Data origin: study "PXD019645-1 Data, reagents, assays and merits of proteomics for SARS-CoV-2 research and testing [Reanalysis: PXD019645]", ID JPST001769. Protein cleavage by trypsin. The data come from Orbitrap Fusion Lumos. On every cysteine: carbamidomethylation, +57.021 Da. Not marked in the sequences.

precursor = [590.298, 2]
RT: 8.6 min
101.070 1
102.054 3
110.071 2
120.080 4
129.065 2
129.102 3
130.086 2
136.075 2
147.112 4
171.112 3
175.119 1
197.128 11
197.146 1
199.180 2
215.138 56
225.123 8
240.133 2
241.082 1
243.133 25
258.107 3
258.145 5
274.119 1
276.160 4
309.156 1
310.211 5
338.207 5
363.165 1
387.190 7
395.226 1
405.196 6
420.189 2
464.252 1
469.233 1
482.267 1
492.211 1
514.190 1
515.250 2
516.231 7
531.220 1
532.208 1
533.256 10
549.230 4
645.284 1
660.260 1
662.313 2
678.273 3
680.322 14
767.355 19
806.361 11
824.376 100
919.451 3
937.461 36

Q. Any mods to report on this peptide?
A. No, nothing to report.

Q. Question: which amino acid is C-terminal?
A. Lysine (K).

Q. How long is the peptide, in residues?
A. 10 residues long.

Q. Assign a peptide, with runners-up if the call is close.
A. ELIGSFQEEK
How sure: 99%

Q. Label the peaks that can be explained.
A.
147.11 → y1 +K
405.20 → y3 +EE
533.26 → y4 +Q
680.32 → y5 +F
767.36 → y6 +S
824.38 → y7 +G
937.46 → y8 +I
469.23 → y8^2
243.13 → b2 +EL
129.10 → y1-H2O
130.09 → y1-NH3
258.15 → y2-H2O
387.19 → y3-H2O
515.25 → y4-H2O
516.23 → y4-NH3
662.31 → y5-H2O
806.36 → y7-H2O
919.45 → y8-H2O
225.12 → b2-H2O
338.21 → b3-H2O
395.23 → b4-H2O
102.05 → a1
215.14 → a2
171.11 → internal IG
258.11 → internal QE
363.17 → internal SFQ
420.19 → internal GSFQ
492.21 → internal SFQE
101.07 → imm Q
120.08 → imm F